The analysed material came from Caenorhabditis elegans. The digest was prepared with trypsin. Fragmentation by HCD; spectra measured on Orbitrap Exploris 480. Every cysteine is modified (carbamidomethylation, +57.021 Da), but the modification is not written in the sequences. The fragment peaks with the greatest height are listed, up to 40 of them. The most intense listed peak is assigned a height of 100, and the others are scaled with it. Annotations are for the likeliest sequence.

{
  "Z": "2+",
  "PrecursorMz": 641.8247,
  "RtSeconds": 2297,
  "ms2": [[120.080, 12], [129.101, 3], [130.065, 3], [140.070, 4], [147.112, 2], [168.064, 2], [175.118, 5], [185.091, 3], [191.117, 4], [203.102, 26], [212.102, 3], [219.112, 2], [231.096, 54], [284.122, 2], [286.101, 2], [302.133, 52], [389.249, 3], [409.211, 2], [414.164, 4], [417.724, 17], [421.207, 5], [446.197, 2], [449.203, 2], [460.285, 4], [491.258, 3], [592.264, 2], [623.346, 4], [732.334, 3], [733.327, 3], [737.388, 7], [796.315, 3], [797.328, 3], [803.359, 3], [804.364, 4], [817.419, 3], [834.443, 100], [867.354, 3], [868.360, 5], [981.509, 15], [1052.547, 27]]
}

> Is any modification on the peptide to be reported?
The answer is no.

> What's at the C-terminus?
Arginine, R.

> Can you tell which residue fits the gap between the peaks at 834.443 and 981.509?
The gap amounts to 147.066; the matching residue is phenylalanine (F) at residue mass 147.068.

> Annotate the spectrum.
y1 = 175.12, y3 = 389.25, y4 = 460.29, y5 = 623.35, y6 = 737.39, y7 = 834.44, y7^2 = 417.72, y8 = 981.51, y8^2 = 491.26, y9 = 1052.55, b2 = 231.10, b3 = 302.13, b4 = 449.20, y7-NH3 = 817.42, y7-NH3^2 = 409.21, b3-H2O = 284.12, a2 = 203.10, a4 = 421.21, int AF-CO = 191.12, int PN = 212.10, int AF = 219.11, immonium F = 120.08

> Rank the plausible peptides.
- TEAFPNYALTR | 99%

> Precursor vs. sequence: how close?
Using the theoretical m/z of 641.8250, one obtains an error of -0.4 ppm.

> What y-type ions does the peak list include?
y1, y3, y4, y5, y6, y7, y8 and y9.